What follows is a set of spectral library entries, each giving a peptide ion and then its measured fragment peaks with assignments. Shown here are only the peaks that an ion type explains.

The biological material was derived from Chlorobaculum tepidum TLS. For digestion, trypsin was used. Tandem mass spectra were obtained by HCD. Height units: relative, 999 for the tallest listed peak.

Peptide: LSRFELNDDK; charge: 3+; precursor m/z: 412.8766
```text
{183.112, 400} b2-H2O,
{201.123, 504} b2,
{244.128, 142} y2-H2O,
{245.113, 139} y2-NH3,
{262.139, 999} y2,
{357.224, 129} b3,
{377.167, 205} y3,
{391.209, 92} int. SRF,
{433.219, 98} int. RFE,
{474.182, 132} y4-NH3,
{491.210, 275} y4,
{504.291, 60} b4,
{520.251, 521} int. SRFE,
{553.269, 85} y9-H2O^2+,
{553.765, 95} y9-H2O^2+ iso1,
{562.273, 459} y9^2+,
{604.292, 112} y5,
{605.340, 372} a5,
{633.335, 626} b5,
{746.418, 59} b6
```
Confidence: 90%